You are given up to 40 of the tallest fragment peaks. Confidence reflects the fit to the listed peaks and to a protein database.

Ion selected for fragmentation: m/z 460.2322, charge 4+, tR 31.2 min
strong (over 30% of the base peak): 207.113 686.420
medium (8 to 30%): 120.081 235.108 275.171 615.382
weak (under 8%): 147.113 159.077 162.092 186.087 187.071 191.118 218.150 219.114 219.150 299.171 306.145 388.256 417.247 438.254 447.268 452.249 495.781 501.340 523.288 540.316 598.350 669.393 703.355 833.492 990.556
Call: GEFVYDHPFLWGSKR (85%) or anything else (15%)
Chemical formula: C88H120N22O22; Mass error: +2.7 ppm; Explained intensity: 7%; Bonds covered: 4 of 14; Precursor neutral mass: 1836.900 Da; Cleavage: one end was not made by the enzyme; Order not shown by the fragments: G1-E2, F3-V4, Y5-H7, P8-W11, G12-R15
Identified fragments:
  120.08 imm. F
  306.15 a3
  703.36 y11++
  159.08 a2
  990.56 y8
  187.07 b2
  447.27 y4
  495.78 y8++

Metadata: The study's record names Cellulophaga lytica and Pseudosulfitobacter pseudonitzschiae. Conditions of this sample: material: cells from agar colonies; medium: RMAR agar (1.2% agar). Protease: trypsin. The instrument was Orbitrap Exploris 480, and the fragmentation method was HCD.